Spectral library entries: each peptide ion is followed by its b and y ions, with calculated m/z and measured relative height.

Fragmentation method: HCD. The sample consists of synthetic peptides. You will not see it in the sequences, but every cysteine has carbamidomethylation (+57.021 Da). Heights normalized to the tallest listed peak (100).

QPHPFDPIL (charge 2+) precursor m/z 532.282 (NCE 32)
132.10 / 100% (y(1)) | 722.33 / 88% (b(6)) | 819.38 / 81% (b(7)) | 245.19 / 29% (y(2)) | 361.67 / 19% (b(6)^2) | 410.19 / 17% (b(7)^2)

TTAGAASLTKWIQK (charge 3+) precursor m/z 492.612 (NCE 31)
637.37 / 100% (y(12)^2) | 601.85 / 58% (y(11)^2) | 203.10 / 32% (b(2)) | 803.48 / 22% (y(6)) | 537.82 / 19% (y(9)^2) | 1003.59 / 17% (y(8)) | 147.11 / 16% (y(1)) | 574.33 / 16% (y(4)) | 687.89 / 13% (y(13)^2) | 573.34 / 12% (y(10)^2)
502.30 / 12% (y(8)^2) | 275.17 / 11% (y(2)) | 916.56 / 9% (y(7)) | 702.43 / 9% (y(5)) | 388.26 / 7% (y(3)) | 1074.63 / 6% (y(9)) | 402.24 / 3% (y(6)^2) | 458.78 / 3% (y(7)^2) | 1202.69 / 2% (y(11)) | 1145.67 / 1% (y(10))
351.72 / 1% (y(5)^2) | 673.35 / 1% (b(8)) | 544.79 / 1% (b(11)^2)

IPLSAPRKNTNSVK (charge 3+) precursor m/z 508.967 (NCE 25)
706.40 / 100% (y(13)^2) | 657.88 / 72% (y(12)^2) | 601.34 / 52% (y(11)^2) | 211.14 / 17% (b(2)) | 557.82 / 5% (y(10)^2) | 522.30 / 5% (y(9)^2) | 147.11 / 4% (y(1)) | 324.23 / 3% (b(3)) | 689.89 / 3% (b(13)^2) | 411.26 / 1% (b(4))
482.30 / 1% (b(5)) | 640.36 / 1% (b(12)^2) | 246.18 / 1% (y(2)) | 662.35 / 1% (y(6)) | 368.23 / 1% (b(7)^2) | 333.21 / 1% (y(3))

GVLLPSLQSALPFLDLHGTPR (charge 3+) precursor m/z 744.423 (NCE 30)
270.18 / 100% (b(3)) | 1152.62 / 62% (y(10)) | 925.00 / 57% (y(17)^2) | 576.81 / 19% (y(10)^2) | 157.10 / 13% (b(2)) | 680.38 / 12% (y(6)) | 430.24 / 12% (y(4)) | 383.27 / 12% (b(4)) | 776.42 / 10% (y(14)^2) | 1265.70 / 10% (y(11))
795.41 / 10% (y(7)) | 567.30 / 10% (y(5)) | 712.39 / 9% (y(13)^2) | 1423.77 / 6% (y(13)) | 272.17 / 6% (y(2)) | 1336.74 / 5% (y(12)) | 981.54 / 5% (y(18)^2) | 1055.56 / 4% (y(9)) | 340.70 / 4% (y(6)^2) | 175.12 / 3% (y(1))
633.35 / 3% (y(11)^2) | 908.49 / 3% (y(8)) | 284.15 / 3% (y(5)^2)

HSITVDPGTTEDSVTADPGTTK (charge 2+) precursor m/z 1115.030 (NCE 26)
503.28 / 100% (y(5)) | 653.33 / 74% (b(6)) | 1576.73 / 69% (y(16)) | 1726.78 / 45% (b(17)) | 1691.76 / 19% (y(17)) | 538.30 / 15% (b(5)) | 338.18 / 8% (b(3)) | 225.10 / 7% (b(2)) | 618.31 / 6% (y(6)) | 976.49 / 6% (y(10))
1611.75 / 5% (b(16)) | 1422.66 / 5% (y(14)) | 788.87 / 4% (y(16)^2) | 807.40 / 4% (b(8)) | 439.23 / 4% (b(4))

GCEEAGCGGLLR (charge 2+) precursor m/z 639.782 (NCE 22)
732.38 / 100% (y(7)) | 803.42 / 72% (y(8)) | 932.46 / 71% (y(9)) | 1061.50 / 67% (y(10)) | 218.06 / 47% (b(2)) | 531.26 / 38% (y(10)^2) | 515.33 / 37% (y(5)) | 547.18 / 35% (b(5)) | 347.10 / 33% (b(3)) | 175.12 / 30% (y(1))
675.36 / 24% (y(6)) | 476.14 / 18% (b(4)) | 288.20 / 17% (y(2)) | 764.23 / 10% (b(7)) | 458.31 / 6% (y(4))

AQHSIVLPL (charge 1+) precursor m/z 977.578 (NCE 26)
749.43 / 100% (b(7)) | 636.35 / 67% (b(6)) | 537.28 / 21% (b(5)) | 424.19 / 11% (b(4)) | 337.16 / 7% (b(3)) | 778.48 / 3% (y(7))

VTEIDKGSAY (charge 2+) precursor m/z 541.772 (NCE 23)
882.42 / 100% (y(8)) | 201.12 / 51% (b(2)) | 753.38 / 42% (y(7)) | 640.29 / 32% (y(6)) | 983.47 / 30% (y(9)) | 182.08 / 28% (y(1)) | 492.24 / 25% (y(9)^2) | 901.46 / 22% (b(9)) | 330.17 / 11% (b(3)) | 253.12 / 7% (y(2))
830.43 / 6% (b(8)) | 443.25 / 6% (b(4)) | 441.71 / 5% (y(8)^2) | 525.27 / 5% (y(5)) | 451.23 / 3% (b(9)^2) | 558.28 / 2% (b(5)) | 397.17 / 2% (y(4)) | 686.37 / 1% (b(6)) | 415.72 / 1% (b(8)^2) | 743.39 / 1% (b(7))
340.15 / 1% (y(3))

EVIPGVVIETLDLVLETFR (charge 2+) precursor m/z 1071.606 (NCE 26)
901.01 / 100% (y(16)^2) | 1448.80 / 24% (y(12)) | 1547.87 / 24% (y(13)) | 1335.72 / 22% (y(11)) | 1801.01 / 20% (y(16)) | 229.12 / 18% (b(2)) | 957.55 / 14% (y(17)^2) | 1206.67 / 14% (y(10)) | 595.34 / 13% (b(6)) | 992.54 / 11% (y(8))
665.36 / 11% (y(5)) | 1105.63 / 8% (y(9)) | 552.28 / 6% (y(4)) | 764.43 / 6% (y(6)) | 694.41 / 5% (b(7)) | 877.51 / 5% (y(7)) | 423.24 / 4% (y(3)) | 342.20 / 3% (b(3)) | 1037.59 / 3% (b(10)) | 1703.96 / 3% (y(15))
807.50 / 2% (b(8)) | 1378.78 / 2% (b(13)) | 322.19 / 2% (y(2)) | 1646.94 / 2% (y(14)) | 496.28 / 1% (b(5)) | 175.12 / 1% (y(1)) | 1265.70 / 1% (b(12)) | 1477.85 / 1% (b(14)) | 439.26 / 1% (b(4)) | 936.54 / 1% (b(9))

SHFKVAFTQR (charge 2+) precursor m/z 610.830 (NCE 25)
225.10 / 100% (b(2)) | 996.56 / 87% (y(8)) | 849.49 / 53% (y(7)) | 622.33 / 51% (y(5)) | 372.17 / 49% (b(3)) | 721.40 / 44% (y(6)) | 599.33 / 22% (b(5)) | 500.26 / 15% (b(4)) | 551.29 / 15% (y(4)) | 498.78 / 15% (y(8)^2)
567.31 / 12% (y(9)^2) | 670.37 / 8% (b(6)) | 175.12 / 5% (y(1)) | 817.44 / 4% (b(7)) | 404.23 / 4% (y(3)) | 1046.54 / 3% (b(9))

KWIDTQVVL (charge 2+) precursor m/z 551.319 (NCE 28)
871.47 / 100% (b(7)) | 772.40 / 68% (b(6)) | 132.10 / 39% (y(1)) | 231.17 / 29% (y(2)) | 970.54 / 26% (b(8)) | 386.70 / 12% (b(6)^2) | 436.24 / 8% (b(7)^2) | 543.29 / 7% (b(4))

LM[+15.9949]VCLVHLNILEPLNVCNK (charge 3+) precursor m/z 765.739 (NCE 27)
1018.04 / 100% (y(17)^2) | 844.43 / 99% (y(7)) | 548.79 / 58% (b(9)^2) | 422.72 / 57% (y(7)^2) | 973.48 / 50% (y(8)) | 605.33 / 41% (b(10)^2) | 261.13 / 31% (b(2)) | 1091.56 / 29% (y(18)^2) | 634.30 / 23% (y(5)) | 968.51 / 23% (y(16)^2)
726.39 / 23% (b(12)^2) | 1086.56 / 22% (y(9)) | 1096.56 / 20% (b(9)) | 747.38 / 17% (y(6)) | 1451.77 / 14% (b(12)) | 421.19 / 13% (y(3)) | 1313.69 / 11% (y(11))

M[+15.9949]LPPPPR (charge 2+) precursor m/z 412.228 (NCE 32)
563.33 / 100% (y(5)) | 282.17 / 40% (y(5)^2) | 466.28 / 35% (y(4)) | 233.64 / 19% (y(4)^2) | 369.22 / 19% (y(3)) | 261.13 / 7% (b(2)) | 175.12 / 5% (y(1)) | 272.17 / 2% (y(2)) | 676.41 / 1% (y(6)) | 358.18 / 1% (b(3))